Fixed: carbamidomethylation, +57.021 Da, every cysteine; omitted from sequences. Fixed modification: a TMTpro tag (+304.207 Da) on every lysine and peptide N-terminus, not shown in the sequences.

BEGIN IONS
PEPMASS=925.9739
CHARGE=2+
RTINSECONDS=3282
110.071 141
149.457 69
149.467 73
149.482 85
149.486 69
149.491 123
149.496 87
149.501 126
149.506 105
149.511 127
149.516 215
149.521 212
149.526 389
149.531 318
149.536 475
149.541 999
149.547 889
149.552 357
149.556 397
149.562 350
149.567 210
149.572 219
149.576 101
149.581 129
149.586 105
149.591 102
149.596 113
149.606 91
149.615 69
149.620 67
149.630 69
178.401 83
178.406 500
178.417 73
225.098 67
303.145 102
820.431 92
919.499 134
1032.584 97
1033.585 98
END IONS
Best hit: LNCQVIGASVDSHF
Match confidence: fair
Measured neutral mass: 1849.933 Da
Peak annotations:
- 110.071: immonium H
- 303.145: y2
- 820.431: b4
- 919.499: b5
- 1032.584: b6
- 1033.585: b6 iso1

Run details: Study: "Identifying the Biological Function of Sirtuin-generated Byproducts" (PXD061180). Taxonomy: Homo sapiens. Recorded for this sample: strain: HCT116; material: cell lysate; extract: soluble fraction after 48-58 °C heat gradient; multiplexed treatments: water control, O-acetyl-ADP-ribose, ADP-ribose, nicotinamide, NAD, AMP (1 mM each). The protein sample was treated with trypsin for digestion. Fragmentation by HCD; spectra measured on Orbitrap Fusion Lumos.